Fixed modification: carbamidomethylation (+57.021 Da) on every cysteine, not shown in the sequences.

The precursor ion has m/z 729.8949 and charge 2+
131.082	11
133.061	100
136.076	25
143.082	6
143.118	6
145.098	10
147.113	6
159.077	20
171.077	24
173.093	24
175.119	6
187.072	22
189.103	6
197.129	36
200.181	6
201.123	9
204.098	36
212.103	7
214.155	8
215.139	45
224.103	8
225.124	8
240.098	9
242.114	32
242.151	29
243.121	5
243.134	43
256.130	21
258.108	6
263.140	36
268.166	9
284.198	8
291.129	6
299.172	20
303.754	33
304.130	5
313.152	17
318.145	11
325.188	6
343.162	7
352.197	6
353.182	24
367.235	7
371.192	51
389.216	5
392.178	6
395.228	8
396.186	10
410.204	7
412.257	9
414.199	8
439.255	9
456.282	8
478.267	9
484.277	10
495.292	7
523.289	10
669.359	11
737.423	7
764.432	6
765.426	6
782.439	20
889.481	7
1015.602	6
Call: LEQLQGIITATSAN, probability 0.99
Calculated mass: 1457.7726 Da
Precursor mass error: +1.8 ppm
Cleavages seen: 9 of 13
Source protein: Inter-alpha-trypsin inhibitor heavy chain 2 (ITIH2, F7DAF6)
Residues: 538-551
Neutral mass: 1457.775 Da
Termini: one end was not made by the enzyme
Order not fixed by the main ion series: L1-E2, Q5-G6, I8-A10
Annotated peaks:
131.082	11 <?>
133.061	100 <y1>
136.076	25 <?>
143.082	6 <?>
143.118	6 <?>
145.098	10 <?>
147.113	6 <?>
159.077	20 <?>
171.077	24 <?>
173.093	24 <?>
175.119	6 <?>
187.072	22 <y2-NH3>
189.103	6 <?>
197.129	36 <?>
200.181	6 <?>
201.123	9 <?>
204.098	36 <y2>
212.103	7 <?>
214.155	8 <?>
215.139	45 <a2>
224.103	8 <?>
225.124	8 <b2-H2O>
240.098	9 <?>
242.114	32 <?>
242.151	29 <?>
243.121	5 <?>
243.134	43 <b2>
256.130	21 <?>
258.108	6 <?>
263.140	36 <?>
268.166	9 <?>
284.198	8 <GII internal>
291.129	6 <y3>
299.172	20 <LQG internal>
303.754	33 <?>
304.130	5 <?>
313.152	17 <?>
318.145	11 <?>
325.188	6 <?>
343.162	7 <?>
352.197	6 <?>
353.182	24 <b3-H2O>
367.235	7 <?>
371.192	51 <b3>
389.216	5 <?>
392.178	6 <y4>
395.228	8 <?>
396.186	10 <?>
410.204	7 <?>
412.257	9 <LQGI internal>
414.199	8 <?>
439.255	9 <?>
456.282	8 <a4>
478.267	9 <?>
484.277	10 <b4>
495.292	7 <?>
523.289	10 <?>
669.359	11 <b6>
737.423	7 <?>
764.432	6 <b7-H2O>
765.426	6 <?>
782.439	20 <b7>
889.481	7 <?>
1015.602	6 <?>

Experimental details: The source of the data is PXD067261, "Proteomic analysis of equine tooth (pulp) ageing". organism=Equus caballus. Sample conditions: material: dental pulp of cheek tooth; extract: guanidine hydrochloride extract. The digestion used trypsin. Instrument used: Q Exactive HF.